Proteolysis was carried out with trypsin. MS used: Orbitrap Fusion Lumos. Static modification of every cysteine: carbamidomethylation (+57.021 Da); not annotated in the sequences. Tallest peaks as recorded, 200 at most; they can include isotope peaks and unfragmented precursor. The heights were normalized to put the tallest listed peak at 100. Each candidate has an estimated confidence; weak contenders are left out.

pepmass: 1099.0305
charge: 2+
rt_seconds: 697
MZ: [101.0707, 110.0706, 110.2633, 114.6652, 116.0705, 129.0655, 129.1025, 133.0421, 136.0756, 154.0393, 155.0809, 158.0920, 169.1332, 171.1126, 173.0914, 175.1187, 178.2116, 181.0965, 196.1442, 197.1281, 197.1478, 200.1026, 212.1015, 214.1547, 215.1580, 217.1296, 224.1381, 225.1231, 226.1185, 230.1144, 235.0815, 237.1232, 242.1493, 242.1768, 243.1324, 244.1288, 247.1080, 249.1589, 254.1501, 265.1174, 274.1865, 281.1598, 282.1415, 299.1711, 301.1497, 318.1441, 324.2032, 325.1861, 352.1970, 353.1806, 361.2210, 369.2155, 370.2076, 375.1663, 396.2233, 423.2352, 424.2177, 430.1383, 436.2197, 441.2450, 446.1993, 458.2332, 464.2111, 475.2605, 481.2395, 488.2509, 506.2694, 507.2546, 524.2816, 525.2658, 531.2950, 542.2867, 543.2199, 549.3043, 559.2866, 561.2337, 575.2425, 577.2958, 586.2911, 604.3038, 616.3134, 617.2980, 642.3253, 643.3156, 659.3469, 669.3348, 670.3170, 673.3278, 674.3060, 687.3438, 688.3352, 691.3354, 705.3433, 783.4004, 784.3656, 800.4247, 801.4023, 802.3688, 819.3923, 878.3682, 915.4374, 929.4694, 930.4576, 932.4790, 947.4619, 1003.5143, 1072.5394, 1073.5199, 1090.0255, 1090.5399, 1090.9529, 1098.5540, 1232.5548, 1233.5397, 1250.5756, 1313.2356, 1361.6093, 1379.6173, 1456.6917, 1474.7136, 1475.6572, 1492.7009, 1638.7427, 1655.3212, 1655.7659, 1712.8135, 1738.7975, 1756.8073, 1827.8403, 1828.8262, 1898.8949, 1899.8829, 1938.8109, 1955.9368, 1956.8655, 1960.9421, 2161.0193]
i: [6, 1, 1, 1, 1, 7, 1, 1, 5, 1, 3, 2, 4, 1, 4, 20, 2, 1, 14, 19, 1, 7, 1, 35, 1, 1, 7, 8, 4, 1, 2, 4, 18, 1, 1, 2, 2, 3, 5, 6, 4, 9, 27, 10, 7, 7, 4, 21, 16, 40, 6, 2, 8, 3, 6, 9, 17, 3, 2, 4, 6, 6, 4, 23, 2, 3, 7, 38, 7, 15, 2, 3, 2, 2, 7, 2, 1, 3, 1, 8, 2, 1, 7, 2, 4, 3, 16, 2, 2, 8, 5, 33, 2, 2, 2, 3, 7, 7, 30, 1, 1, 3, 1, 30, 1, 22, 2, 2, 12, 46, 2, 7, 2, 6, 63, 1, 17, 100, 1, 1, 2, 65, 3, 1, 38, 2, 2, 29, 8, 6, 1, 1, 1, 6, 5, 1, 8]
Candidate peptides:
#1 QIGAATYIECSALQSENSVR, 0.99
Molecular formula: C91H149N27O34S
Precursor mass error: -0.8 ppm
Intensity explained: 76%
Fragment annotation:
| m/z | ion |
|---|---|
| 1379.62 | y12 |
| 1492.70 | y13 |
| 1250.58 | y11 |
| 1090.54 | y10 |
| 353.18 | b4-NH3 |
| 1655.77 | y14 |
| 214.15 | a2 |
| 691.34 | y6 |
| 932.48 | y8 |
| 819.39 | y7 |
| 1756.81 | y15 |
| 282.14 | b3-NH3 |
| 475.26 | y4 |
| 1003.51 | y9 |
| 175.12 | y1 |
| 242.15 | b2 |
| 1361.61 | y12-H2O |
| 424.22 | b5-NH3 |
| 352.20 | b4-H2O |
| 525.27 | b6-NH3 |
| 1090.03 | precursor-H2O²⁺ |
| 299.17 | b3 |
| 423.24 | b5-H2O |
| 281.16 | b3-H2O |
| 1827.84 | y16 |
| 225.12 | b2-NH3 |
| 370.21 | b4 |
| 687.34 | b7-H2O |
| 604.30 | y5 |
| 524.28 | b6-H2O |
| 200.10 | internal GAA |
| 129.07 | internal GA |
| 224.14 | b2-H2O |
| 802.37 | y7-NH3 |
| 301.15 | internal NSV |
| 265.12 | internal TY |
| 458.23 | y4-NH3 |
| 361.22 | y3 |
| 1233.54 | y11-NH3 |
| 101.07 | a1 |
| 136.08 | immonium Y |
| 688.34 | b7-NH3 |
| 173.09 | internal AT |
| 274.19 | y2 |
| 237.12 | internal TY-CO |
| 226.12 | internal AAT-H2O |
| 441.25 | b5 |
| 542.29 | b6 |
| 800.42 | b8-H2O |
| 929.47 | b9-H2O |
| 155.08 | internal AT-H2O |
| 1638.74 | y14-NH3 |
| 1738.80 | y15-H2O |
| 1072.54 | y10-H2O |
| 1232.55 | y11-H2O |
| 673.33 | y6-H2O |
| 674.31 | y6-NH3 |
| 1073.52 | y10-NH3 |
| 247.11 | internal TY-H2O |
| 158.09 | y1-NH3 |
| 244.13 | internal AAT |
| 1899.88 | y17 13C |
| 171.11 | internal IG |
| 1898.89 | y17 |
| 930.46 | b9-NH3 |
| 243.13 | internal IE |
| 586.29 | y5-H2O |
| 215.16 | a2 13C |
| 133.04 | immonium C(cam) |